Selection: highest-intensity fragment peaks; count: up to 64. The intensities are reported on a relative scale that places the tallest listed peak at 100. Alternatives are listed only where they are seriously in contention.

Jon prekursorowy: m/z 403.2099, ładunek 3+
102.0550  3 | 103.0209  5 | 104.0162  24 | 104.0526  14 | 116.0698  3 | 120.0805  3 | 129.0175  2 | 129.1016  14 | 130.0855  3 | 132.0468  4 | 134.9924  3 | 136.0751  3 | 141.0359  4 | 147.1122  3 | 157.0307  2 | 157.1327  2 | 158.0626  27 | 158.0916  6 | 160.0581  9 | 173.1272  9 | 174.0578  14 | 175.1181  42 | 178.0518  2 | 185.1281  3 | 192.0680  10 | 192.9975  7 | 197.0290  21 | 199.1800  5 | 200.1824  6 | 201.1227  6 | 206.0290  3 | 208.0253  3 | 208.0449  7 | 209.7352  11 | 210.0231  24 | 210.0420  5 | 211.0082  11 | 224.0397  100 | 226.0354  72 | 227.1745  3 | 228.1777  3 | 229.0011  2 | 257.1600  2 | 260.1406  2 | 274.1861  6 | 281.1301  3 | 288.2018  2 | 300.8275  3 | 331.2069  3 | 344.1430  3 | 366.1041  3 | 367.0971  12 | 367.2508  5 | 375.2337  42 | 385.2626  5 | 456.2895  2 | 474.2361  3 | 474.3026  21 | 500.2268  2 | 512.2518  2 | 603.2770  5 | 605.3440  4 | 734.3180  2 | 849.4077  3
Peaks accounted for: 175.1181 y1 | 274.1861 y2 | 375.2337 y3 | 474.3026 y4 | 605.3440 y5 | 849.4077 y7 | 260.1406 b2 | 474.2361 b4 | 603.2770 b5 | 734.3180 b6 | 158.0916 y1-NH3 | 257.1600 y2-NH3 | 456.2895 y4-H2O | 344.1430 internal VDE | 102.0550 imm(E) | 104.0526 imm(M)
Peptide call: MKVDEMVTVR, probability 99%
Formula: C50H90N14O16S2
Intensity explained: 25%
Cleavages seen: 8 of 9
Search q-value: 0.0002
Order not fixed by the main ion series: M1-K2

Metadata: Enzymatic digestion was performed using trypsin. The experiment used Q Exactive HF as its mass spectrometer.